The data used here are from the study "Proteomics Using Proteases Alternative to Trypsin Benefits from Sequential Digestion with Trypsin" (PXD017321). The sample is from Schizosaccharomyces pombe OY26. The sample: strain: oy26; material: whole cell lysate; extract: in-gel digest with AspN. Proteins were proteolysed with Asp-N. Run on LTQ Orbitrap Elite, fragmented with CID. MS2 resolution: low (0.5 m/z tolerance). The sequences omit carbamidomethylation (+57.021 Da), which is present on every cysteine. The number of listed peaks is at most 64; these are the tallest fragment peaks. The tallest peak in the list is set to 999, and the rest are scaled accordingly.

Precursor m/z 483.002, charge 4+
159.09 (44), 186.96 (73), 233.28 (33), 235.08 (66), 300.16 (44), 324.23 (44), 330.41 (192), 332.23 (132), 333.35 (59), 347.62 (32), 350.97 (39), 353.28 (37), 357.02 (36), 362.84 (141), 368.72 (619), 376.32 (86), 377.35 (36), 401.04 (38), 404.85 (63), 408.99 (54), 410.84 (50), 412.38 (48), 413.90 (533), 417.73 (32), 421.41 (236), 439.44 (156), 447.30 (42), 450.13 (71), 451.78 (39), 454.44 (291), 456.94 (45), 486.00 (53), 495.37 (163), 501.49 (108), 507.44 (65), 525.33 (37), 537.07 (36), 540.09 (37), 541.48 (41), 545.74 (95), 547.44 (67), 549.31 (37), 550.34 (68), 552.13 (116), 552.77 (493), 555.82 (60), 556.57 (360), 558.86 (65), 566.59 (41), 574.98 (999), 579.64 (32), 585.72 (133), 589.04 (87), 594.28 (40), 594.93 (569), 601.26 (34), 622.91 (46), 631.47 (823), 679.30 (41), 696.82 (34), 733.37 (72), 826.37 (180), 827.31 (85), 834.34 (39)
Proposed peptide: DFKISRKLDPDRYFE (confidence 90%)
Calculated monoisotopic mass: 1927.9792 Da
Explained intensity: 39%
Backbone bonds with an ion: 6 of 14
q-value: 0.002
Protein: Uncharacterized helicase C694.02 (SPAC694.02, Q9P7T8)
Protein's organism: Schizosaccharomyces pombe
Measured neutral mass: 1927.979 Da
Residues the ladder does not order: D1-F2, K3-L8, P10-D11, R12-Y13
Marked peaks: y6 (826.37); y6^2+ (413.90); y13^3+ (556.57); b8^3+ (330.41); b9^2+ (552.77); b9^3+ (368.72); b11^3+ (439.44); b13^3+ (545.74); b14^3+ (594.93); a2 (235.08); y6 iso1 (827.31)